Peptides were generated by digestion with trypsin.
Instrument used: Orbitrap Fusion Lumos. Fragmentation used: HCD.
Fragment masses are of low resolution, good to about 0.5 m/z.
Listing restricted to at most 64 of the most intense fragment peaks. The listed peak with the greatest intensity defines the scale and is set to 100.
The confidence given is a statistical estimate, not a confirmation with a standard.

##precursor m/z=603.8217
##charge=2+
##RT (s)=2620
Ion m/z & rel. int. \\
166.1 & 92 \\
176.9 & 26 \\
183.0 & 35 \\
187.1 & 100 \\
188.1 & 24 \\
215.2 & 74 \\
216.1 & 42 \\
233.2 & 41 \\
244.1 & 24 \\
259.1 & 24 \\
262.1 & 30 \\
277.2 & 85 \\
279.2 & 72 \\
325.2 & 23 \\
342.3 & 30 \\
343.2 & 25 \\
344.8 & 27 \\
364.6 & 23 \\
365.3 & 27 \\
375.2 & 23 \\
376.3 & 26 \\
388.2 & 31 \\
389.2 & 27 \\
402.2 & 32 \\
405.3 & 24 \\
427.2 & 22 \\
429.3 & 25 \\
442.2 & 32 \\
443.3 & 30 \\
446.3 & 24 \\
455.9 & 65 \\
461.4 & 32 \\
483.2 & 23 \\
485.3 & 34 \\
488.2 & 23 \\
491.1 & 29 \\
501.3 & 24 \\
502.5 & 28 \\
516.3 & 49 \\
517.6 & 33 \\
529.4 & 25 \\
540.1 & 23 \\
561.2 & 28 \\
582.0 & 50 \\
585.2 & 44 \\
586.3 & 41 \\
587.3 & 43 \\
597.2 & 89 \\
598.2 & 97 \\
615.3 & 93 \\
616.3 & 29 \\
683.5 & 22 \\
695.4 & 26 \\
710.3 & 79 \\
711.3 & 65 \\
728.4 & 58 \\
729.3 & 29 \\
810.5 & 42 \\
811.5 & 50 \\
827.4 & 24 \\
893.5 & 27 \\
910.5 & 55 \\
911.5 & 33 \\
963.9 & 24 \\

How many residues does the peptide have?
Number of residues: 11.

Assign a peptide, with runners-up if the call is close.
1. NTGDQVLVTLF, 0.99

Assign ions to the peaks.
166.1 = y1, 279.2 = y2, 388.2 = b4, 516.3 = b5, 615.3 = b6, 616.3 = b6 iso1, 710.3 = b7-H2O, 728.4 = b7, 729.3 = b7 iso1, 827.4 = b8, 910.5 = b9-H2O, 911.5 = b9-H2O iso1

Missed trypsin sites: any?
Count: 0.

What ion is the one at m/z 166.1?
The ion y1 gives the peak at m/z 166.1; it corresponds to the last residue (F), charge 1+.

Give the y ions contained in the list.
y1 and y2.

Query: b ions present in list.
b4, b5, b6, b7 and b8.